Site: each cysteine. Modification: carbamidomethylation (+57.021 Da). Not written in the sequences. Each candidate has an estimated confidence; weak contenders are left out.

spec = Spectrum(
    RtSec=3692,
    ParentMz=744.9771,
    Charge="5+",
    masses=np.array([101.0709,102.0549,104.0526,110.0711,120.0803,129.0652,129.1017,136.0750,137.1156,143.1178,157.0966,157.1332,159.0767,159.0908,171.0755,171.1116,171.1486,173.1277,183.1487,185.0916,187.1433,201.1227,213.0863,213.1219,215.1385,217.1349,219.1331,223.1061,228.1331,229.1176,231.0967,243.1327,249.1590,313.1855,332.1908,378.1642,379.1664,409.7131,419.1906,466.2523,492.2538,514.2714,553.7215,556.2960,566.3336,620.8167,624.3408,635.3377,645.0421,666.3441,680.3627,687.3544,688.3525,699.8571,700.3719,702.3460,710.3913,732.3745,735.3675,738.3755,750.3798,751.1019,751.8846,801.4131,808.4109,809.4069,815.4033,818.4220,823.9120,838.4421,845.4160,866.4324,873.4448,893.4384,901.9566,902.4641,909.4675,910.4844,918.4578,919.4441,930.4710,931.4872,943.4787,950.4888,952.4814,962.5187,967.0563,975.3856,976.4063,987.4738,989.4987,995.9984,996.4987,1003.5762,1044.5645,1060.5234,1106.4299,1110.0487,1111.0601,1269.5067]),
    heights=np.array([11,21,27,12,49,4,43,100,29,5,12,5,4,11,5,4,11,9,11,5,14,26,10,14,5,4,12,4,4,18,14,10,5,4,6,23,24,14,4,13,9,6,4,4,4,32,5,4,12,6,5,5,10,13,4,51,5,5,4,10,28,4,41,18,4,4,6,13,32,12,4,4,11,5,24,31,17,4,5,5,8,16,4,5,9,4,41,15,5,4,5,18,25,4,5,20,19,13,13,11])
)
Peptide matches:
#1 PSKIKWGDAGAEYVVESTGVFTTMEKAGAHLQGGAK (0.90)
Molecular formula: C165H258N44O52S
Intensity explained: 57%
Source protein: Glyceraldehyde-3-phosphate dehydrogenase (GAPDH, P04406)
Neutral mass: 3719.849 Da
Residues whose order the peaks leave open: P1-S2, I4-A11, T23-A27, G28-A29, H30-Q32, G33-K36
Matched peaks:
m/z 332.19: y4
m/z 710.39: y7
m/z 838.44: y9
m/z 699.86: y14++
m/z 750.38: y15++
m/z 823.91: y16++
m/z 873.44: y17++
m/z 901.96: y18++
m/z 952.48: y19++
m/z 996.00: y20++
m/z 1060.52: y21++
m/z 1110.05: y22++
m/z 185.09: b2
m/z 313.19: b3
m/z 157.10: b3++
m/z 556.30: b11++
m/z 620.82: b12++
m/z 702.35: b13++
m/z 751.88: b14++
m/z 801.41: b15++
m/z 129.10: y1-H2O
m/z 201.12: y2-NH3
m/z 815.40: y16-NH3++
m/z 893.44: y18-NH3++
m/z 943.48: y19-H2O++
m/z 987.47: y20-NH3++
m/z 129.07: int(AG)
m/z 159.08: int(TG)
m/z 229.12: int(VE)
m/z 101.07: Imm-Q
m/z 102.05: Imm-E
m/z 104.05: Imm-M
m/z 110.07: Imm-H
m/z 120.08: Imm-F
m/z 136.08: Imm-Y
m/z 159.09: Imm-W
m/z 902.46: y18++ isotope
m/z 996.50: y20++ isotope

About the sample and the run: Species: Homo sapiens. Sample details: material: cell lysate; method: SILAC, Q Exactive; silac pair: MCF-10A vs MCF-7. The peptide ions were fragmented by HCD.